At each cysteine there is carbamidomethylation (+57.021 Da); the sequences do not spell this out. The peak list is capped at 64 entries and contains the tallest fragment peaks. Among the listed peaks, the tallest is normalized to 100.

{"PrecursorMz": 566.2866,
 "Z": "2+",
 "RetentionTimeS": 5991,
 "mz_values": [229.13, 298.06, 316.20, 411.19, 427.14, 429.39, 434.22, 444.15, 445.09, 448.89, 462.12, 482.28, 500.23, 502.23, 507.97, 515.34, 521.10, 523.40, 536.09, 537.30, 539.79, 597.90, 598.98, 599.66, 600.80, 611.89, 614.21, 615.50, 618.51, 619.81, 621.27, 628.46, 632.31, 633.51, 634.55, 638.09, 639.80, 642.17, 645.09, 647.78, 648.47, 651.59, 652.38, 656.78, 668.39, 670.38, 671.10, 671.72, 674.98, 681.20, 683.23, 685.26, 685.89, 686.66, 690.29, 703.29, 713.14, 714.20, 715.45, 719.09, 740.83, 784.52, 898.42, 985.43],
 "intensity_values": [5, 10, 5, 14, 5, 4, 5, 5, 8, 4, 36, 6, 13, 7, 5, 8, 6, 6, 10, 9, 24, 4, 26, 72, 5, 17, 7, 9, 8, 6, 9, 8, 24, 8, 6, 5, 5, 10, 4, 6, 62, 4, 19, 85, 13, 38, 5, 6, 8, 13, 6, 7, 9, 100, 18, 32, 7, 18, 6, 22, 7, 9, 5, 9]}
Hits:
  DLSIAGLNNSQ, probability 99%
Modifications: none
Backbone bonds with an ion: 8 of 10
Source protein: Protein hob3 (hob3, Q9UUM7)
Location: 254-264
Taxon: Schizosaccharomyces pombe
Order taken from the database: D1-L2, G6-L7
Matched peaks: 229.13 [b2], 298.06 [b3-H2O], 316.20 [b3], 411.19 [b4-H2O], 444.15 [y4-H2O], 445.09 [y4-NH3], 462.12 [y4], 482.28 [b5-H2O], 500.23 [b5], 614.21 [y6-H2O], 632.31 [y6], 633.51 [y6 13C], 652.38 [b7-H2O], 670.38 [b7], 685.26 [y7-H2O], 703.29 [y7], 784.52 [b8], 898.42 [b9], 985.43 [b10]

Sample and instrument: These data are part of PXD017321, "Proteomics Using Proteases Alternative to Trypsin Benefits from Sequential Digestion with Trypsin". This sample is of Schizosaccharomyces pombe OY26 origin. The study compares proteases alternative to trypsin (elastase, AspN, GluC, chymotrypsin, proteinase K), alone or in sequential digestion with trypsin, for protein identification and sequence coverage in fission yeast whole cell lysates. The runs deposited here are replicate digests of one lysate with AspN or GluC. Experimental condition: strain: oy26; material: whole cell lysate; extract: in-gel digest with AspN. Proteins were subjected to digestion with Asp-N. Fragment spectra were generated by CID and measured on LTQ Orbitrap Elite. Fragments were measured at unit resolution, so match them within 0.5 m/z.